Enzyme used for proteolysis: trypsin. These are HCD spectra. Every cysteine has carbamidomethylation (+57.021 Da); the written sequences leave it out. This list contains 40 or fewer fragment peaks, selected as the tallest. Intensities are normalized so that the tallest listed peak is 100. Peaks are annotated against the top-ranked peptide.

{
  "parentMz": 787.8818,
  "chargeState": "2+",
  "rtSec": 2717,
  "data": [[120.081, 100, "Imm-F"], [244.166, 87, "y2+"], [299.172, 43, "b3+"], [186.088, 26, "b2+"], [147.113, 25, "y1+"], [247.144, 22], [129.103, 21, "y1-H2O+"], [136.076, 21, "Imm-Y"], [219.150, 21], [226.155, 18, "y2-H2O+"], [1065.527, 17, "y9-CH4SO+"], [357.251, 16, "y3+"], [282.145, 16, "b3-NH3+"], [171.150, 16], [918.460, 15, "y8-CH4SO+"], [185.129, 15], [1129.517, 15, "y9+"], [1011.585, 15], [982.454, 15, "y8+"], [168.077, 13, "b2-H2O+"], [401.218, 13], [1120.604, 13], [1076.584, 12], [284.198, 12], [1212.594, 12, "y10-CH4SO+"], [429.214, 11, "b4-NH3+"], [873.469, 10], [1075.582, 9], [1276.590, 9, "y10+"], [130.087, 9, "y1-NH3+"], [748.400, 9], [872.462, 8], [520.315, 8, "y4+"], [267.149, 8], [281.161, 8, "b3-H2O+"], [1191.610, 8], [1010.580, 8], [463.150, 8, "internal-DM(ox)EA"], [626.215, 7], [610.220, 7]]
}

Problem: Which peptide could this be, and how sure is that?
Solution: QGLFFDM(ox)EAYLPK (confident)

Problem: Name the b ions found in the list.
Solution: b2 and b3.

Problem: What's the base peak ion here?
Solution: That peak, m/z 120.081, is Imm-F: the immonium ion of phenylalanine.

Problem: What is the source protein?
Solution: Transmembrane protein 120A (Tmem120a, Q8C1E7), residues 91 to 103.

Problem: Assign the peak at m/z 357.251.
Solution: The identity of the m/z 357.251 peak is y3+: the last 3 residues (LPK), charge 1+.